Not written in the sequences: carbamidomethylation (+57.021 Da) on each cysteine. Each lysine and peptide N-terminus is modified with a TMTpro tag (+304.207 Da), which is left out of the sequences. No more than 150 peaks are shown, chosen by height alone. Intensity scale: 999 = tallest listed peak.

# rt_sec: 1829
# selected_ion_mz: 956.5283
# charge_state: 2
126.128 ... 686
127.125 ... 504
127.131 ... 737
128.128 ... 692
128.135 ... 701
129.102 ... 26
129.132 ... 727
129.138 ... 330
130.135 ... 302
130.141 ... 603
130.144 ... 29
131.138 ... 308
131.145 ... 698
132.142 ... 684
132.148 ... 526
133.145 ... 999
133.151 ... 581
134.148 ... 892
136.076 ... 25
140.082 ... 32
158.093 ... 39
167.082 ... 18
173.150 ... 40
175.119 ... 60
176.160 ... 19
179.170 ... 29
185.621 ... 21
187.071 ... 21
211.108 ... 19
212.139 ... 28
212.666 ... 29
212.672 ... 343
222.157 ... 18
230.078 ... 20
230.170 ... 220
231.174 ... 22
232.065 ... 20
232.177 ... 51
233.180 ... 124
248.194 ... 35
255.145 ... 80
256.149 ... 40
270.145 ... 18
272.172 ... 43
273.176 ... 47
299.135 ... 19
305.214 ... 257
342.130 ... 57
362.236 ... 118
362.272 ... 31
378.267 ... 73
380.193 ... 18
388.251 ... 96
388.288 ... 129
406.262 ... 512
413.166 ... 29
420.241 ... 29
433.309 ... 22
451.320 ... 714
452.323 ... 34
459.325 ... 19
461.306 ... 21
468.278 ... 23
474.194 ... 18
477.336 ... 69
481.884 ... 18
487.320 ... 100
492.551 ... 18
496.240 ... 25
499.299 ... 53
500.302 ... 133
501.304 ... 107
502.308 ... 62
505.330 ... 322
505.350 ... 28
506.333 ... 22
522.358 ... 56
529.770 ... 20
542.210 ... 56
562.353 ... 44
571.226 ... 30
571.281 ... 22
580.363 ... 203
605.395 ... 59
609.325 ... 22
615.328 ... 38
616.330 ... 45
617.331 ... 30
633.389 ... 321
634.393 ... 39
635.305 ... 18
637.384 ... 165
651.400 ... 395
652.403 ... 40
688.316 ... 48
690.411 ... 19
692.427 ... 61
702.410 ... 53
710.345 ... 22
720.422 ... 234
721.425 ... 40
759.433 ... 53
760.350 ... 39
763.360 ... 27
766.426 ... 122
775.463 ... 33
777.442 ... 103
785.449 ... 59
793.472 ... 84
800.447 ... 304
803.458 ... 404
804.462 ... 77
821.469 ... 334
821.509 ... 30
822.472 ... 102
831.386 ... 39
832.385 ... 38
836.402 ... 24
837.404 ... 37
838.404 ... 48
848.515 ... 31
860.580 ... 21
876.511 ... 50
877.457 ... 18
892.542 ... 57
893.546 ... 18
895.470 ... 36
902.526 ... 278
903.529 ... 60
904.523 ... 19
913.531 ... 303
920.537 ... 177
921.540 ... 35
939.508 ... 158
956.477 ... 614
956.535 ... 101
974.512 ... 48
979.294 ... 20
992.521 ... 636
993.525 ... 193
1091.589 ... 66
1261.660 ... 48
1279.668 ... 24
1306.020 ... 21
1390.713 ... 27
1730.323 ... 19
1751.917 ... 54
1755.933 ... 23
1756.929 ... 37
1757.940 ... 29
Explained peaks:
- 451.320: y1
- 580.363: y2
- 651.400: y3
- 766.426: y4
- 895.470: y5
- 992.521: y6
- 1091.589: y7
- 1279.668: y9
- 406.262: b1
- 505.330: b2
- 633.389: b3
- 720.422: b4
- 821.469: b5
- 920.537: b6
- 1261.660: b9
- 433.309: y1-H2O
- 562.353: y2-H2O
- 877.457: y5-H2O
- 974.512: y6-H2O
- 1390.713: y10-NH3
- 487.320: b2-H2O
- 702.410: b4-H2O
- 803.458: b5-H2O
- 902.526: b6-H2O
- 378.267: a1
- 477.336: a2
- 605.395: a3
- 692.427: a4
- 793.472: a5
- 892.542: a6
- 956.535: p++
- 187.071: int DA
- 342.130: int PED
- 413.166: int PEDA
- 542.210: int PEDAE
- 305.214: tag ion
- 126.128: reporter ion
- 127.125: reporter ion
- 127.131: reporter ion
- 128.128: reporter ion
- 128.135: reporter ion
- 129.132: reporter ion
- 129.138: reporter ion
- 130.135: reporter ion
- 130.141: reporter ion
- 130.144: reporter ion
- 131.138: reporter ion
- 131.145: reporter ion
- 132.142: reporter ion
- 132.148: reporter ion
- 133.145: reporter ion
- 133.151: reporter ion
- 134.148: reporter ion
- 452.323: y1 M+1
- 506.333: b2 M+1
- 634.393: b3 M+1
- 652.403: y3 M+1
- 721.425: b4 M+1
- 804.462: b5-H2O M+1
- 822.472: b5 M+1
- 893.546: a6 M+1
- 903.529: b6-H2O M+1
- 921.540: b6 M+1
- 993.525: y6 M+1
Putative peptide: TVQSTVPEDAEK
Confidence: 0.99
Modifications: only the fixed ones | Precursor mass error: -1.3 ppm | Matched intensity: 76% | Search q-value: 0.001 | From protein: Dedicator of cytokinesis 11 (Dock11, A0A0G2JV16) | Species: Rattus norvegicus

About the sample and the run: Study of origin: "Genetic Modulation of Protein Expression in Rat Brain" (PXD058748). The sample material stems from Rattus norvegicus. Recorded for this sample: material: whole brain. Proteolytic enzyme: trypsin. The instrument was Orbitrap Fusion, and the fragmentation method was HCD.